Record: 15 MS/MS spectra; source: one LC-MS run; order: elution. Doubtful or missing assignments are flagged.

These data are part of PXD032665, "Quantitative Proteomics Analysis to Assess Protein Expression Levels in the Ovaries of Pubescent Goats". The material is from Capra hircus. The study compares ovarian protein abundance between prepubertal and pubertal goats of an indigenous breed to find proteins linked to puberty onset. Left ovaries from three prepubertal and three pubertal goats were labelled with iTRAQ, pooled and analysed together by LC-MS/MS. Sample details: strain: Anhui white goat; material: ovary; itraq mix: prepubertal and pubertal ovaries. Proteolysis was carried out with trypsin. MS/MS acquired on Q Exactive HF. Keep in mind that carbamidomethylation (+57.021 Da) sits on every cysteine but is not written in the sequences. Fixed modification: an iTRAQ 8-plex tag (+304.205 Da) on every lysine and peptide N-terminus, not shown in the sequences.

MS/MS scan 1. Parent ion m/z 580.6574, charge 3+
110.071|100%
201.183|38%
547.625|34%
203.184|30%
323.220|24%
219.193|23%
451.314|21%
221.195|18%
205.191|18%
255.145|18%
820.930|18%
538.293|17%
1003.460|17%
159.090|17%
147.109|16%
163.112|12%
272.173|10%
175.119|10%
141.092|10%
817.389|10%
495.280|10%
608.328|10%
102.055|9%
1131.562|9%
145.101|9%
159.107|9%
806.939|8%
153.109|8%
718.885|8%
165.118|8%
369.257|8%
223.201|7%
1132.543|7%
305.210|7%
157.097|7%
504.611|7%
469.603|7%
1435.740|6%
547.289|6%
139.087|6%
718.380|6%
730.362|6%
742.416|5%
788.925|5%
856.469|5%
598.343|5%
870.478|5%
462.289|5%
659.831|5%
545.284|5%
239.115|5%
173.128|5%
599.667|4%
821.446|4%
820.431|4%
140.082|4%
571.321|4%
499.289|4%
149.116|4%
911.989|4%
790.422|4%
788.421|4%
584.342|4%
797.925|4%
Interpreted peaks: y(1) = 175.119, y(2) = 272.173, y(4) = 545.284, y(6) = 730.362, y(7) = 817.389, y(9) = 1003.460, b(1)^2 = 369.257, b(3)^2 = 462.289, b(6)^2 = 598.343, y(2)-NH3 = 255.145, immonium E = 102.055, immonium W = 159.090, tag ion = 305.210
Suggested sequence: KGESGQSWPR
Probability correct: 99%
Error: -4.1 ppm; Intensity explained: 17%

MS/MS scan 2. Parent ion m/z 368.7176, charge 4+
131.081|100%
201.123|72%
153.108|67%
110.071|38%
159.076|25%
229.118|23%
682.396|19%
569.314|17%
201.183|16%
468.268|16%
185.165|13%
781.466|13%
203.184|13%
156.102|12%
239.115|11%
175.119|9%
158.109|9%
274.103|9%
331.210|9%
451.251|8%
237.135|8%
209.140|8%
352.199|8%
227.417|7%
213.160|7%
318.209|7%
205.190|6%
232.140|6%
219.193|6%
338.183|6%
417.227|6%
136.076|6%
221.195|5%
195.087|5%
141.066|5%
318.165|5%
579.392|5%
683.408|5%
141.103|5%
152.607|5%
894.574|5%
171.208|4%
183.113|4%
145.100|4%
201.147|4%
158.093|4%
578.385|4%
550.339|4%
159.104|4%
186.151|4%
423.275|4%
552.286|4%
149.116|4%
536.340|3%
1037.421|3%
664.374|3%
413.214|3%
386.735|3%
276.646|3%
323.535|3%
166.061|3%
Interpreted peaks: y(1) = 175.119, y(2) = 232.140, y(3) = 331.210, y(4) = 468.268, y(5) = 569.314, y(6) = 682.396, y(7) = 781.466, y(1)-NH3 = 158.093, y(5)-NH3 = 552.286, y(5)-NH3^2 = 276.646, immonium H = 110.071
Suggested sequence: SADLVLTHVGR
Probability correct: 99%
Error: -3.3 ppm; Intensity explained: 20%

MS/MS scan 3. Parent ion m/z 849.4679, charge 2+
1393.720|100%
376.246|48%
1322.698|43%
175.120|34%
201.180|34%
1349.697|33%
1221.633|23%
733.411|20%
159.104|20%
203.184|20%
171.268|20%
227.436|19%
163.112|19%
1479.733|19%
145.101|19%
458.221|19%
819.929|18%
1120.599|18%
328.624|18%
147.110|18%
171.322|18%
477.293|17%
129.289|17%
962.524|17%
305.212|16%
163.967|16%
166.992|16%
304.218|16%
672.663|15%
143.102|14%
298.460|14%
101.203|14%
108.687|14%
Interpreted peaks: y(1) = 175.120, y(7) = 733.411, y(9) = 962.524, y(11) = 1120.599, y(12) = 1221.633, y(13) = 1322.698, b(1) = 376.246, b(2) = 477.293, tag ion = 305.212
Suggested sequence: ATTGTQTLLSSGTR
Probability correct: 90%
Error: -2.9 ppm; Intensity explained: 31%

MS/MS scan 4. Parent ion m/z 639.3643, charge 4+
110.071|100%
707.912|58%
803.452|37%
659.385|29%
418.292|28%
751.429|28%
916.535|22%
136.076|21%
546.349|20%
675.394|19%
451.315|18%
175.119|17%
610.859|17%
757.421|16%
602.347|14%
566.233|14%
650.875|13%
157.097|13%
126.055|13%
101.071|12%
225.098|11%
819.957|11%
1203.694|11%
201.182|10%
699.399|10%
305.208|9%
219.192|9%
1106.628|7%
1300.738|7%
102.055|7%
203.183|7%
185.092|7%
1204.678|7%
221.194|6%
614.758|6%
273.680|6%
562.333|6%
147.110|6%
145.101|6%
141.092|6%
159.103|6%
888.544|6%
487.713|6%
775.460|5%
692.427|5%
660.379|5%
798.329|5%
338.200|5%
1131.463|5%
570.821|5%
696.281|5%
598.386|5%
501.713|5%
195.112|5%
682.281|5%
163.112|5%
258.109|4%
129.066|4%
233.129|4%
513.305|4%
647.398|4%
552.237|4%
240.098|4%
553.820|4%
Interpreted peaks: y(1) = 175.119, y(7) = 757.421, y(10)^2 = 562.333, y(11)^2 = 610.859, y(12)^2 = 659.385, y(13)^2 = 707.912, y(14)^2 = 751.429, y(15)^2 = 819.957, b(1) = 418.292, b(2) = 546.349, b(3) = 675.394, b(4) = 803.452, b(5) = 916.535, b(7)^2 = 570.821, y(10)-NH3 = 1106.628, y(10)-NH3^2 = 553.820, y(11)-NH3 = 1203.694, y(11)-NH3^2 = 602.347, y(12)-NH3 = 1300.738, y(12)-NH3^2 = 650.875, y(13)-NH3^2 = 699.399, a(3) = 647.398, a(4) = 775.460, a(5) = 888.544, internal-SP-CO = 157.097, internal-SP = 185.092, internal-PP = 195.112, internal-HS = 225.098, internal-QE-H2O = 240.098, internal-QE = 258.109, immonium Q = 101.071, immonium E = 102.055, immonium H = 110.071
Suggested sequence: LQEQLHSPPPPIRPSPVTTR
Probability correct: 99%
Error: -2.1 ppm; Intensity explained: 71%

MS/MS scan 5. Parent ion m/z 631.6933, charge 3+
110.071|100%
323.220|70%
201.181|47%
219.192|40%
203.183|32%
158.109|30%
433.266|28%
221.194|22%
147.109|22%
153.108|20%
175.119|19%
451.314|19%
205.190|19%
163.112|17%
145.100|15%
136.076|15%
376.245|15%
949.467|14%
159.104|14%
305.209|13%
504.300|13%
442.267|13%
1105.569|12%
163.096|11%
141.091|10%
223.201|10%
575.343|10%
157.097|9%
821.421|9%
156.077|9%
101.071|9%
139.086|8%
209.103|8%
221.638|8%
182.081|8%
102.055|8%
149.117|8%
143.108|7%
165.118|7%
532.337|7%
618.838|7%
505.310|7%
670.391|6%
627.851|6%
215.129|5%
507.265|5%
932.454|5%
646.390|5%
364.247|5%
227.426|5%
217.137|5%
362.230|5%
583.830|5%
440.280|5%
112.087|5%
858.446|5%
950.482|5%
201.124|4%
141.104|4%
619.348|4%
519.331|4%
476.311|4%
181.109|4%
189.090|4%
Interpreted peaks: y(1) = 451.314, b(1) = 442.267, b(1)^2 = 221.638, immonium H = 110.071
Suggested sequence: HVMDGSLPTSLK
Probability correct: 40%
Other contenders: HLTATVTAQRPTHR 5%; anything else 55%
Another sequence also explains some of the peaks.

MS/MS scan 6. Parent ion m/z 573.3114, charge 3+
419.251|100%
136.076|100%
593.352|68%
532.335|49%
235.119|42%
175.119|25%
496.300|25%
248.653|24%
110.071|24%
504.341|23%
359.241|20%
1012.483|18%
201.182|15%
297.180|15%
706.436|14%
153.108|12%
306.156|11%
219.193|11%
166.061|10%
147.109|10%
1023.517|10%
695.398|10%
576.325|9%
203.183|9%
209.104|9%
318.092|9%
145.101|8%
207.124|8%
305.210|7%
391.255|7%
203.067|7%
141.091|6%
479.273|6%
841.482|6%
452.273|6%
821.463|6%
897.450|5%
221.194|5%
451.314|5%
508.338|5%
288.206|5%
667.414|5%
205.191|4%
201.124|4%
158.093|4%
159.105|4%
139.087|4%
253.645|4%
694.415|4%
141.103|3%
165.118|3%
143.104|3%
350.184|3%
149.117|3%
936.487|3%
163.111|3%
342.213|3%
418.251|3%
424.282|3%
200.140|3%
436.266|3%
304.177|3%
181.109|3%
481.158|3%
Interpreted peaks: y(1) = 175.119, y(2) = 288.206, y(3) = 359.241, y(4) = 496.300, y(4)^2 = 248.653, y(5) = 593.352, y(5)^2 = 297.180, y(6) = 706.436, y(7) = 821.463, y(8) = 936.487, y(9) = 1023.517, b(1) = 419.251, b(2) = 532.335, b(3) = 695.398, b(5) = 897.450, b(6) = 1012.483, y(1)-NH3 = 158.093, y(3)-NH3 = 342.213, y(4)-NH3 = 479.273, y(5)-NH3 = 576.325, a(1) = 391.255, a(2) = 504.341, a(3) = 667.414, internal-HA-CO = 181.109, internal-SD = 203.067, internal-PH-CO = 207.124, internal-HA = 209.104, internal-PH = 235.119, internal-PHA = 306.156, internal-SDD = 318.092, internal-YSDD = 481.158, immonium H = 110.071, immonium Y = 136.076, tag ion = 305.210
Suggested sequence: NLYSDDIPHALR
Probability correct: 99%
Error: +1.3 ppm; Intensity explained: 80%

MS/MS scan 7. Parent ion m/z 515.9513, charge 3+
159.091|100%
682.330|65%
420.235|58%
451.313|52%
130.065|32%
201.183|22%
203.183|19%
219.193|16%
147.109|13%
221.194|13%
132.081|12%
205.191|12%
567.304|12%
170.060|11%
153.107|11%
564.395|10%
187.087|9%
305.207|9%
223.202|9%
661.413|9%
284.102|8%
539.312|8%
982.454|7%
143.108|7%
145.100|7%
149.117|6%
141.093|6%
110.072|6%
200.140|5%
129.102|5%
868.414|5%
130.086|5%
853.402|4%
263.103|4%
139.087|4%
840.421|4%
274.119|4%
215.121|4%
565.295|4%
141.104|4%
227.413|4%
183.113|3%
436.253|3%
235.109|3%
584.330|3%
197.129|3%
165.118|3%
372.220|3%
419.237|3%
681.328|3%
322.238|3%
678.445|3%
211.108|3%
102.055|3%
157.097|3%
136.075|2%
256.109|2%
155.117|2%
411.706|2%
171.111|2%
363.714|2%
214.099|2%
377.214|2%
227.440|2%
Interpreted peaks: y(1) = 451.313, y(2) = 564.395, y(3) = 678.445, b(1) = 420.235, b(2) = 567.304, b(3) = 682.330, b(4) = 868.414, b(5) = 982.454, y(3)-NH3 = 661.413, a(2) = 539.312, internal-FD = 263.103, immonium W = 159.091
Suggested sequence: DFDWNLK
Probability correct: 98%
Error: -8.3 ppm; Intensity explained: 50%

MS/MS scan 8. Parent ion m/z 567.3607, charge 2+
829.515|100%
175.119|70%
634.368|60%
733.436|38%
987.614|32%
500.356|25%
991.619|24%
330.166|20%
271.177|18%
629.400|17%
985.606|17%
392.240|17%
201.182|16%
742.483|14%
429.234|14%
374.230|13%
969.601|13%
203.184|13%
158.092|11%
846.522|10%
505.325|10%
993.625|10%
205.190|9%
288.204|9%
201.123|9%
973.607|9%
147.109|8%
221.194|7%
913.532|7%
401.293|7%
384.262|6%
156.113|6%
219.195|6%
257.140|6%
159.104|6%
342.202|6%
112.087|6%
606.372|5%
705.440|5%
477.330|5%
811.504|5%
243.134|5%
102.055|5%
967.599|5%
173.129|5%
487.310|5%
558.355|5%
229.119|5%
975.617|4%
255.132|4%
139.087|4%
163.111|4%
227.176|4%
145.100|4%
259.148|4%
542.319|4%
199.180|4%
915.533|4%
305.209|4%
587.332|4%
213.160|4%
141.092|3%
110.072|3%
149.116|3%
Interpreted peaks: y(1) = 175.119, y(2) = 288.204, y(3) = 401.293, y(4) = 500.356, y(5) = 629.400, y(6) = 742.483, b(1) = 392.240, b(2) = 505.325, b(3) = 634.368, b(4) = 733.436, b(5) = 846.522, y(1)-NH3 = 158.092, y(2)-NH3 = 271.177, y(3)-NH3 = 384.262, b(2)-H2O = 487.310, a(2) = 477.330, a(3) = 606.372, a(4) = 705.440, prec-H2O^2 = 558.355, internal-IL-CO = 199.180, internal-EV-CO = 201.123, internal-VI = 213.160, internal-IL = 227.176, internal-EV = 229.119, internal-LE = 243.134, internal-LEV = 342.202, immonium E = 102.055, immonium R-NH3 = 112.087
Suggested sequence: SLEVILR
Probability correct: 99%
Error: -4.8 ppm; Intensity explained: 49%

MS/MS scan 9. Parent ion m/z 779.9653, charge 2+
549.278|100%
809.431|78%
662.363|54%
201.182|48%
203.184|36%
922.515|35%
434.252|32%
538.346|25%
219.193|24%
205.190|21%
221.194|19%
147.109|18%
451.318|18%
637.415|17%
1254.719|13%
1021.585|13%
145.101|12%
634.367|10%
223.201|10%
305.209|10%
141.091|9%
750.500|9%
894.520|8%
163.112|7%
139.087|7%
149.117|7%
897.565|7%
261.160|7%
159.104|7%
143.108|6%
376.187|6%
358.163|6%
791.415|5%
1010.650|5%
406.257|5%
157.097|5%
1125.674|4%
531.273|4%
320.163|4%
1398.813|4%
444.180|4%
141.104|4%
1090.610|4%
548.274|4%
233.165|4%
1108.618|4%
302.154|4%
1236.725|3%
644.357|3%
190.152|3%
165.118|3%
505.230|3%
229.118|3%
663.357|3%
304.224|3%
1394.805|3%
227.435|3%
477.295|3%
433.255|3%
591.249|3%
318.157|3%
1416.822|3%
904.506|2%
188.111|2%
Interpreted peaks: y(1) = 451.318, y(2) = 538.346, y(3) = 637.415, y(4) = 750.500, y(5) = 897.565, y(6) = 1010.650, y(7) = 1125.674, b(1) = 434.252, b(2) = 549.278, b(3) = 662.363, b(4) = 809.431, b(5) = 922.515, b(6) = 1021.585, b(7) = 1108.618, b(2)-H2O = 531.273, b(3)-H2O = 644.357, b(4)-H2O = 791.415, b(5)-H2O = 904.506, b(7)-H2O = 1090.610, a(1) = 406.257, a(3) = 634.367, a(5) = 894.520, internal-DL = 229.118, internal-LF-CO = 233.165, internal-LF = 261.160, internal-DLF = 376.187, tag ion = 305.209
Suggested sequence: EDLFIVSK
Probability correct: 99%
Error: -4.3 ppm; Intensity explained: 60%

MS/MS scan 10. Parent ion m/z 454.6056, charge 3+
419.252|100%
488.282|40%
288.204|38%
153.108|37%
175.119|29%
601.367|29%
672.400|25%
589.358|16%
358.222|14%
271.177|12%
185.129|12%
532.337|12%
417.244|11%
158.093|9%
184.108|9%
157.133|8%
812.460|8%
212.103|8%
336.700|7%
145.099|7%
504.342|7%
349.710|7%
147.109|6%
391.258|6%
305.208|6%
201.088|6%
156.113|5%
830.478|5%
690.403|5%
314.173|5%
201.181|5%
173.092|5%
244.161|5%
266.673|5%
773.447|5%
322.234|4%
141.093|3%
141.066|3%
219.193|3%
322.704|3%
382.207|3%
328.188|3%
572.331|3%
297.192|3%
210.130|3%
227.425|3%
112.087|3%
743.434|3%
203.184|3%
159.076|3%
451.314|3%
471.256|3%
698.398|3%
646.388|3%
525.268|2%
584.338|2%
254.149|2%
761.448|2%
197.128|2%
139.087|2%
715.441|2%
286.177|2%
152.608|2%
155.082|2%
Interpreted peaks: y(1) = 175.119, y(2) = 288.204, y(3) = 417.244, y(4) = 488.282, y(5) = 601.367, y(6) = 672.400, y(6)^2 = 336.700, y(7) = 773.447, y(8) = 830.478, b(1) = 419.252, b(2) = 532.337, b(3) = 589.358, b(4) = 690.403, b(5) = 761.448, y(1)-NH3 = 158.093, y(2)-NH3 = 271.177, y(4)-NH3 = 471.256, y(5)-NH3 = 584.338, y(6)-NH3^2 = 328.188, y(8)-H2O = 812.460, b(3)-NH3 = 572.331, b(5)-H2O = 743.434, a(1) = 391.258, a(2) = 504.342, internal-GT-H2O = 141.066, internal-TA-H2O = 155.082, internal-AL-CO = 157.133, internal-GT = 159.076, internal-TA = 173.092, internal-AL = 185.129, internal-AE = 201.088, internal-TAL = 286.177, internal-LAE = 314.173, immonium R-NH3 = 112.087
Suggested sequence: NLGTALAELR
Probability correct: 99%
Error: -2.3 ppm; Intensity explained: 72%

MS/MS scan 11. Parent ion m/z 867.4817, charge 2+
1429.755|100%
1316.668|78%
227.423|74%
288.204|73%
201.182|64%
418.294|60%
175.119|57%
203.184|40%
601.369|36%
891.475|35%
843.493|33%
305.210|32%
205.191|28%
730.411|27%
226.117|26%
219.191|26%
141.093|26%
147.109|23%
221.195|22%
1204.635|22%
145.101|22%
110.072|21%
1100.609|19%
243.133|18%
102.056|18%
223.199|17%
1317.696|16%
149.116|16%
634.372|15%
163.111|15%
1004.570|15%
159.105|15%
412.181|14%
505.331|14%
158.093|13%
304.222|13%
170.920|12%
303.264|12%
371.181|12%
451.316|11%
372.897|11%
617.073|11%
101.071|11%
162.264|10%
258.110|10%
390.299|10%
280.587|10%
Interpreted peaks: y(1) = 175.119, y(2) = 288.204, y(5) = 601.369, y(6) = 730.411, y(7) = 843.493, y(9) = 1100.609, y(11) = 1316.668, b(1) = 418.294, b(2) = 505.331, b(3) = 634.372, b(5) = 891.475, b(6) = 1004.570, b(8) = 1204.635, y(1)-NH3 = 158.093, b(10)-NH3 = 1429.755, a(1) = 390.299, internal-EL = 243.133, internal-EQ = 258.110, immonium Q = 101.071, immonium E = 102.056
Suggested sequence: LSEQELEALELR
Probability correct: 99%
Error: -1.5 ppm; Intensity explained: 53%

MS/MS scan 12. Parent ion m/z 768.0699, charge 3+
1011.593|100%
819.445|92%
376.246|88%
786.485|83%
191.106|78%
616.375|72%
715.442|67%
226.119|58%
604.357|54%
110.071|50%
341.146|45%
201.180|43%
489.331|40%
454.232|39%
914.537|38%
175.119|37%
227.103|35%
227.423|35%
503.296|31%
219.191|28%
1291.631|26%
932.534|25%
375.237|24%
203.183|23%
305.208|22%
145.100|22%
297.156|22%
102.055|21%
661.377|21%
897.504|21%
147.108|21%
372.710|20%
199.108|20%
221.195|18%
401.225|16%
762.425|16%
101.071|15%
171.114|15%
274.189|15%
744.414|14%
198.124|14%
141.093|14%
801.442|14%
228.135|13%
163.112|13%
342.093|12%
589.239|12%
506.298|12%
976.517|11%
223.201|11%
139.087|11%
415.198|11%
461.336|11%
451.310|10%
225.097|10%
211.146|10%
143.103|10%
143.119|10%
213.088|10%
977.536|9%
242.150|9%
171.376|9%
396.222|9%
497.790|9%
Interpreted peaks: y(1) = 175.119, y(2) = 274.189, y(3) = 375.237, y(4) = 503.296, y(5) = 616.375, y(6) = 715.442, y(7) = 786.485, y(8) = 914.537, y(9) = 1011.593, y(9)^2 = 506.298, b(1) = 376.246, b(2) = 489.331, b(3) = 604.357, b(4) = 661.377, b(5) = 762.425, b(6) = 819.445, b(7) = 932.534, b(10) = 1291.631, y(8)-NH3 = 897.504, y(9)-NH3^2 = 497.790, b(5)-H2O = 744.414, b(6)-H2O = 801.442, a(2) = 461.336, internal-GL-CO = 143.119, internal-GL = 171.114, internal-PQ-CO = 198.124, internal-DP = 213.088, internal-PQ = 226.119, internal-LQ = 242.150, internal-PQA = 297.156, internal-DPQ = 341.146, internal-PQAV = 396.222, immonium Q = 101.071, immonium E = 102.055
Suggested sequence: ALDGTGLEDDPQAVLQTVR
Probability correct: 90%
Error: -10.4 ppm; Intensity explained: 64%

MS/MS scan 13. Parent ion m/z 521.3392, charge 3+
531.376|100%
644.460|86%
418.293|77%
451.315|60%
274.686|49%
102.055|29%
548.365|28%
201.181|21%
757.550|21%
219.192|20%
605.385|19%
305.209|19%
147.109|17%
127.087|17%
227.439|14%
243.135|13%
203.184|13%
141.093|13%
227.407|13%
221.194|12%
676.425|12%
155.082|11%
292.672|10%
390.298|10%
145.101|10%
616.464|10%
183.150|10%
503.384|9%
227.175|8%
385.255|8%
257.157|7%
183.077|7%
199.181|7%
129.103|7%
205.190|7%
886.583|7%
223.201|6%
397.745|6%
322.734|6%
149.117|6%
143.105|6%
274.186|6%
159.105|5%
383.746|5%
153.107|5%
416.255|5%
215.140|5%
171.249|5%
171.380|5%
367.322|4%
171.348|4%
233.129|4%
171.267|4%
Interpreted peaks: y(1) = 451.315, y(2) = 548.365, y(2)^2 = 274.686, y(3) = 605.385, y(4) = 676.425, b(1) = 418.293, b(2) = 531.376, b(3) = 644.460, b(5) = 886.583, a(1) = 390.298, a(2) = 503.384, a(3) = 616.464, internal-GP-CO = 127.087, internal-GP = 155.082, internal-LL = 227.175, immonium E = 102.055, tag ion = 305.209
Suggested sequence: ILLLEAGPK
Probability correct: 99%
Error: -6.8 ppm; Intensity explained: 64%

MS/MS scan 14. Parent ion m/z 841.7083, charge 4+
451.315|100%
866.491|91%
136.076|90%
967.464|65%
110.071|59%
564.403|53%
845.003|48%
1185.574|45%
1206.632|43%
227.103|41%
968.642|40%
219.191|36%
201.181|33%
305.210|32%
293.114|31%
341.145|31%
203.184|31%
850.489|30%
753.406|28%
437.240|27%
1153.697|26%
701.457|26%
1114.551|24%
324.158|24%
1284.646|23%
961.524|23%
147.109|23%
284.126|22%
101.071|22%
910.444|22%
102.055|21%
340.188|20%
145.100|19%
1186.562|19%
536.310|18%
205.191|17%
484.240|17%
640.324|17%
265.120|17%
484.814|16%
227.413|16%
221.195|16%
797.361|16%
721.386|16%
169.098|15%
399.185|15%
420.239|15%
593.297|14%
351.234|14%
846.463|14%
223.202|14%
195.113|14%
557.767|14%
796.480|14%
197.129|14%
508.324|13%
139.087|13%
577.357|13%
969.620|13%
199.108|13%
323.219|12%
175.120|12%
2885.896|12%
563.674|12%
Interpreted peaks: y(1) = 451.315, y(2) = 564.403, y(3) = 701.457, y(3)^2 = 351.234, y(6)^2 = 484.814, y(8) = 1153.697, y(8)^2 = 577.357, y(12)^2 = 796.480, y(13)^2 = 845.003, y(13)^3 = 563.674, b(1) = 420.239, b(4) = 797.361, b(5) = 910.444, b(6) = 967.464, b(7) = 1114.551, b(8) = 1185.574, b(9) = 1284.646, internal-PPE = 324.158, internal-PEL = 340.188, internal-PPEL = 437.240, internal-PPELV = 536.310, immonium Q = 101.071, immonium E = 102.055, immonium H = 110.071, immonium Y = 136.076, tag ion = 305.210
Suggested sequence: DM[Oxidation]ETIGFAVYEVPPELVGQPAVHLK
Probability correct: 99%
Error: -0.1 ppm; Intensity explained: 50%

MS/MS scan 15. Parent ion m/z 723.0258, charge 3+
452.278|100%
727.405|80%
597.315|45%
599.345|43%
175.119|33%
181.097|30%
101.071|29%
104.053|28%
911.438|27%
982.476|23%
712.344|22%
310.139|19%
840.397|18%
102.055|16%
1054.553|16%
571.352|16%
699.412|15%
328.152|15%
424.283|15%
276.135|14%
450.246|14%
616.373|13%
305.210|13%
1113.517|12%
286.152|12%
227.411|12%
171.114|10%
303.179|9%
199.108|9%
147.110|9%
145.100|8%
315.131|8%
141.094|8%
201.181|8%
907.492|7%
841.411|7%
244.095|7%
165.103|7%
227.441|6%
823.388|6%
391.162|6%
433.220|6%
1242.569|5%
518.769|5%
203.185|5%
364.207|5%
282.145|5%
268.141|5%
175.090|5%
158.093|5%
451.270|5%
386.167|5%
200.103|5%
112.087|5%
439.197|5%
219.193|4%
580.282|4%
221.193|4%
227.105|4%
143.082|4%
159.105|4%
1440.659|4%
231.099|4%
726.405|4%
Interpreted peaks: y(1) = 175.119, y(2) = 303.179, y(3) = 450.246, y(4) = 597.315, y(5) = 712.344, y(6) = 840.397, y(7) = 911.438, y(8) = 982.476, y(9) = 1113.517, y(10) = 1242.569, y(12) = 1440.659, b(1) = 452.278, b(2) = 599.345, b(3) = 727.405, b(6) = 1054.553, y(1)-NH3 = 158.093, y(2)-NH3 = 286.152, y(3)-NH3 = 433.220, b(5)-H2O = 907.492, a(1) = 424.283, a(2) = 571.352, a(3) = 699.412, internal-AA = 143.082, internal-PT-CO = 171.114, internal-PT-H2O = 181.097, internal-PT = 199.108, internal-AQ = 200.103, internal-TE = 231.099, internal-QD = 244.095, internal-FQ = 276.135, internal-PTE-H2O = 310.139, internal-AQD = 315.131, internal-PTE = 328.152, internal-AAQD = 386.167, internal-QDF = 391.162, immonium Q = 101.071, immonium E = 102.055, immonium M = 104.053, immonium R-NH3 = 112.087, tag ion = 305.210
Suggested sequence: FFQPTEMAAQDFFQR
Probability correct: 99%
Error: +2.1 ppm; Intensity explained: 84%